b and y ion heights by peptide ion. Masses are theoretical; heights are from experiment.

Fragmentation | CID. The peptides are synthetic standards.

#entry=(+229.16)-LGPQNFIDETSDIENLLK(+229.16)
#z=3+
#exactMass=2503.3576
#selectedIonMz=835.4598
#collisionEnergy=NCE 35
# Product m/z;abundance;assignment
245.184;4;y_2++
343.254;7;b_1
376.276;100;y_1
400.276;4;b_2
489.360;93;y_2
497.328;7;b_3
602.444;18;y_3
625.387;7;b_4
716.487;32;y_4
739.430;14;b_5
753.398;7;y_11++
809.940;11;y_12++
845.529;18;y_5
886.498;21;b_6
958.613;4;y_6
999.582;46;b_7
1073.640;7;y_7
1114.609;4;b_8
1160.672;4;y_8
1243.652;14;b_9
1261.720;4;y_9
1344.700;7;b_10
1546.759;7;b_12
1659.843;4;b_13
//

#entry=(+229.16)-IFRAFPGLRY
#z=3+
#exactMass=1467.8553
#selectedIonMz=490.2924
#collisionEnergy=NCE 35
# Product m/z;abundance;assignment
182.081;6;y_1
303.174;24;y_5++
323.716;54;b_3++
338.182;3;y_2
343.254;24;b_1
359.234;17;b_4++
376.708;5;y_6++
412.227;19;y_7++
432.768;24;b_5++
451.266;5;y_3
508.288;20;y_4
509.805;57;b_7++
563.811;5;y_9++
566.347;46;b_8++
605.341;100;y_5
644.398;10;b_9++
717.461;1;b_4
752.409;13;y_6
823.446;22;y_7
864.529;2;b_5
1018.604;2;b_7
//

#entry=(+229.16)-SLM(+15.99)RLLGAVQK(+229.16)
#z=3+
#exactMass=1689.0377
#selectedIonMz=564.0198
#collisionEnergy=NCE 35
# Product m/z;abundance;assignment
252.671;7;y_2++
302.205;10;y_3++
317.202;5;b_1
367.215;29;b_4++
376.276;46;y_1
423.757;15;b_5++
430.286;10;b_2
480.299;20;b_6++
504.334;100;y_2
508.810;24;b_7++
544.328;54;b_8++
557.369;15;y_8++
577.322;5;b_3
593.863;32;b_9++
603.403;41;y_3
630.887;7;y_9++
657.892;22;b_10++
674.440;20;y_4
687.429;15;y_10++
731.461;66;y_5
733.423;7;b_4
844.545;17;y_6
846.507;2;b_5
957.629;20;y_7
959.591;5;b_6
1087.650;2;b_8
//

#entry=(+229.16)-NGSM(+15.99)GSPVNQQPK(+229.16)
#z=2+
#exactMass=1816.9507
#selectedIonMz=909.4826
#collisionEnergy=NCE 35
# Product m/z;abundance;assignment
344.213;5;b_1
376.276;11;y_1
401.235;2;b_2
473.328;100;y_2
488.267;8;b_3
601.387;9;y_3
635.302;8;b_4
692.323;3;b_5
729.446;10;y_4
737.880;1;y_12++
779.356;31;b_6
843.489;25;y_5
876.408;2;b_7
975.477;19;b_8
1039.610;46;y_7
1089.520;9;b_9
1126.642;6;y_8
1183.663;12;y_9
1217.578;18;b_10
1330.699;3;y_10
1345.637;58;b_11
1417.731;2;y_11
1474.752;4;y_12
//

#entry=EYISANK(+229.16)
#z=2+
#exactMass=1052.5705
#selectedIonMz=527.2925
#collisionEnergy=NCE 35
# Product m/z;abundance;assignment
293.113;24;b_2
324.698;8;y_4++
376.276;42;y_1
381.240;27;y_5++
406.197;21;b_3
462.771;11;y_6++
490.319;100;y_2
493.229;17;b_4
561.356;35;y_3
564.266;17;b_5
648.388;95;y_4
678.309;7;b_6
761.472;17;y_5
//

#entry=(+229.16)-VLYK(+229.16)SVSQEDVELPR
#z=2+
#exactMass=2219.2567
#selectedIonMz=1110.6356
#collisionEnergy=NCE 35
# Product m/z;abundance;assignment
329.239;2;b_1
385.256;18;y_3
429.222;2;y_7++
442.323;8;b_2
514.298;7;y_4
605.386;7;b_3
613.367;90;y_5
618.392;1;b_7++
629.817;2;y_11++
682.421;1;b_8++
728.394;21;y_6
746.942;3;b_9++
804.456;20;b_10++
808.446;3;y_12++
853.990;14;b_11++
857.436;5;y_7
889.978;16;y_13++
918.511;46;b_12++
946.520;36;y_14++
962.644;25;b_4
975.053;26;b_13++
985.495;6;y_8
1023.580;12;b_14++
1049.676;22;b_5
1072.527;30;y_9
1148.744;19;b_6
1171.595;10;y_10
1235.776;5;b_7
1258.627;35;y_11
1363.835;8;b_8
1492.878;18;b_9
1607.905;100;b_10
1615.885;13;y_12
1706.973;9;b_11
1778.949;14;y_13
1836.016;30;b_12
1892.033;17;y_14
1949.100;14;b_13
//